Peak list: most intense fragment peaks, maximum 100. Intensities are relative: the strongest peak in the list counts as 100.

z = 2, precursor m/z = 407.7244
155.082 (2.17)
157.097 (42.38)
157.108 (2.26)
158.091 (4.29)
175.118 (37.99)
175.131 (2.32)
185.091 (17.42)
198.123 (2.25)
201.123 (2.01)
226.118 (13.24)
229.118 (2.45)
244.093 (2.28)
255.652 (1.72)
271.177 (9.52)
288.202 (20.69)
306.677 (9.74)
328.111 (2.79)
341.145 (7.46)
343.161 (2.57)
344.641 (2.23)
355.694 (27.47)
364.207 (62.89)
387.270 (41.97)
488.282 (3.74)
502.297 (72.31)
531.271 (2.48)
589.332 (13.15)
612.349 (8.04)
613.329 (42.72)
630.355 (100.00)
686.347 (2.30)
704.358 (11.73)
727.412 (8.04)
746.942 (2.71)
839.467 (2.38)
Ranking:
* SPQDLVR | more likely than not
* PSQDLVR | less likely
The peaks leave doubt about the order of one residue pair.
Measured neutral mass: 813.434 Da
Marked peaks (best match): {"y5": 630.36, "y4": 502.30, "y6²⁺": 364.21, "y5-NH3": 613.33, "a2": 157.10, "y3": 387.27, "y1": 175.12, "y6-NH3²⁺": 355.69, "b2": 185.09, "internal PQ": 226.12, "y5-H2O²⁺": 306.68, "y5-H2O": 612.35, "y6": 727.41, "internal PQD": 341.15, "y1-NH3": 158.09, "internal DL": 229.12, "internal QD": 244.09, "y1-H2O": 157.11, "internal PQ-CO": 198.12, "internal DL-CO": 201.12}

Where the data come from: Proteins were digested with trypsin. Spectrometer: Q Exactive.